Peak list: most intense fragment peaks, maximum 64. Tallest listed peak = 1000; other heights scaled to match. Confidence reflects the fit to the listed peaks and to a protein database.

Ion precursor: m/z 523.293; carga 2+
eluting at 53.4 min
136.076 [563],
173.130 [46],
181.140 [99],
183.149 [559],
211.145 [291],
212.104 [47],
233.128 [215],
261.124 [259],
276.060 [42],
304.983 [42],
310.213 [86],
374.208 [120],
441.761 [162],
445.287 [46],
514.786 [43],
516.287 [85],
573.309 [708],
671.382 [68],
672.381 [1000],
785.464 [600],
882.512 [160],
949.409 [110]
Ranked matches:
* YPIVGYTAR[Label:13C(6)] 0.99
PTMs: a heavy SILAC label on R9
Elemental formula: C43[13C]6H74N12O13
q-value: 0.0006
Species: Homo sapiens
Peaks accounted for:
  136.076 imm(Y)
  181.140 y_1+
  183.149 internal-PI-CO
  211.145 internal-PI
  233.128 a_2+
  261.124 b_2+
  310.213 internal-PIV
  374.208 b_3+
  441.761 y_8++
  514.786 p-NH3++
  516.287 y_4+
  573.309 y_5+
  672.381 y_6+
  785.464 y_7+
  882.512 y_8+

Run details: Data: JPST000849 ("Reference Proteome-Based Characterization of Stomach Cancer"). The analysed material came from Homo sapiens. Quantitative proteomic characterization of stomach (gastric) cancer cell lines using a SILAC-labelled reference proteome as an internal standard. Several gastric cancer cell lines (SNU-1, SNU-5, SNU-16, MKN-45, MKN-74) were analysed with replicates and peptide fractionation. Sample details: strain: MKN-45; material: cells; health: stomach cancer; fraction: fraction 7. The protein sample was treated with trypsin for digestion. Data were collected with HCD fragmentation on Q Exactive.